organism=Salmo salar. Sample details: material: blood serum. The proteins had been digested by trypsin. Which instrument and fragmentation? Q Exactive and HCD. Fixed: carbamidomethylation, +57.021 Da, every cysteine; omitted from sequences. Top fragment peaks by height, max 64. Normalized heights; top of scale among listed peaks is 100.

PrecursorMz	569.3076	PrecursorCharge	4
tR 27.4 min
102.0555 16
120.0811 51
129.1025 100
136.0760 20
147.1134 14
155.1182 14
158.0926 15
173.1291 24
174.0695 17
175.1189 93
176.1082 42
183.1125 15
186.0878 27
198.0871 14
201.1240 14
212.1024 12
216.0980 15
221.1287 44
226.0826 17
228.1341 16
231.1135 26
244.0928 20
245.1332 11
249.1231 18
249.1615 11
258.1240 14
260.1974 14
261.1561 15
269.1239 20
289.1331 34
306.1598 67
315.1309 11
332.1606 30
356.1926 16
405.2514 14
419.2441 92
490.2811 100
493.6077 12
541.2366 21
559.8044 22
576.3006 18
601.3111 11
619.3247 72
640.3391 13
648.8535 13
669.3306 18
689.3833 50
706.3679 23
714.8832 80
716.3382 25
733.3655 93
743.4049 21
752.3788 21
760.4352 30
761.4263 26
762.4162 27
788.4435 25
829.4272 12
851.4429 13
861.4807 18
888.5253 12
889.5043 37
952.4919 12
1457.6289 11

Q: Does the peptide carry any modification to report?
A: No modification to report.

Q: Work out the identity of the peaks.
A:
* 175.1189 = y1 +R
* 306.1598 = y2 +M
* 419.2441 = y3 +L
* 490.2811 = y4 +A
* 619.3247 = y5 +E
* 733.3655 = y6 +N
* 405.2514 = b3 +KYI
* 760.4352 = b6 +QNI
* 888.5253 = b7 +K
* 714.8832 = b13(2+)
* 158.0926 = y1-NH3
* 289.1331 = y2-NH3
* 601.3111 = y5-H2O
* 716.3382 = y6-NH3
* 829.4272 = y7-NH3
* 743.4049 = b6-NH3
* 648.8535 = b12-H2O(2+)
* 706.3679 = b13-NH3(2+)
* 762.4162 = b14-H2O(2+)
* 198.0871 = internal-TN-H2O
* 212.1024 = internal-PN
* 216.0980 = internal-TN
* 226.0826 = internal-NE-H2O
* 228.1341 = internal-NI
* 244.0928 = internal-NE
* 245.1332 = internal-LM
* 269.1239 = internal-PNG
* 315.1309 = internal-NEA
* 356.1926 = internal-IQN
* 541.2366 = internal-PNGGTN
* 102.0555 = imm E
* 136.0760 = imm Y

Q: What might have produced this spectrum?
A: KYIQNIKPNGGTNINEALMR (confidence 99%)

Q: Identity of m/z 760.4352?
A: The m/z 760.4352 peak is b6, meaning the first 6 residues (KYIQNI), charge 1+.

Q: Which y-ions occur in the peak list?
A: y1, y2, y3, y4, y5 and y6.

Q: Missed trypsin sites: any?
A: Cleavage was missed after K1, for a total of 1.

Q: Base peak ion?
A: The ion y4 accounts for m/z 490.2811: the last 4 residues (ALMR), charge 1+.